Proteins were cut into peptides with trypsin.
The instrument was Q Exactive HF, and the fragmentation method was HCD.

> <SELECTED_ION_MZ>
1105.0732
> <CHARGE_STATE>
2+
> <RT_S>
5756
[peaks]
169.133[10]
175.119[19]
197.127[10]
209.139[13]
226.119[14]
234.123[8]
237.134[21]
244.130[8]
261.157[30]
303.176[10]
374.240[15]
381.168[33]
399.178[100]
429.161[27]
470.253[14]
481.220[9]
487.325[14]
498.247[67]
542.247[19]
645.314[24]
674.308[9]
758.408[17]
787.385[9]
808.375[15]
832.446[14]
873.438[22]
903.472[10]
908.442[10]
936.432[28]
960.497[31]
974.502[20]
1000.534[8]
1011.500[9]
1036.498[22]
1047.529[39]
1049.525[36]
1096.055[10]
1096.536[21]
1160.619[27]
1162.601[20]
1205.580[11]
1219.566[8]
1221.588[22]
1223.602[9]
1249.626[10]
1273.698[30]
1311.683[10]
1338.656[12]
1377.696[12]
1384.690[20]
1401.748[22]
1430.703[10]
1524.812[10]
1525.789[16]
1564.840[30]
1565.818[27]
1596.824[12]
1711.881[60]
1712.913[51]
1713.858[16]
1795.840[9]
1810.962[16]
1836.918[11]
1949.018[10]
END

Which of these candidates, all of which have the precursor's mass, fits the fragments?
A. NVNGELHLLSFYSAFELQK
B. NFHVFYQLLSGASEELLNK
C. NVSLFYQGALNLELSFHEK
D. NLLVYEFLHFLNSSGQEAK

Answer: B (NFHVFYQLLSGASEELLNK). Count of matched b and y ions: 0 for A, 23 for B, 0 for C and 0 for D.

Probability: 99%
Peaks accounted for:
- int(HV-CO), 209.139
- a2, 234.123
- int(HV), 237.134
- y2-NH3, 244.130
- y2, 261.157
- y3, 374.240
- b3-H2O, 381.168
- b3, 399.178
- a4, 470.253
- b4-NH3, 481.220
- y4, 487.325
- b4, 498.247
- b5, 645.314
- b6, 808.375
- y7, 832.446
- y8, 903.472
- a7, 908.442
- b7, 936.432
- y9, 960.497
- y17++, 974.502
- y10, 1047.529
- b8, 1049.525
- parent-H2O++, 1096.055
- parent-NH3++, 1096.536
- y11, 1160.619
- b9, 1162.601
- b10, 1249.626
- y12, 1273.698
- b12, 1377.696
- y13, 1401.748
- y14, 1564.840
- y15, 1711.881
- y16, 1810.962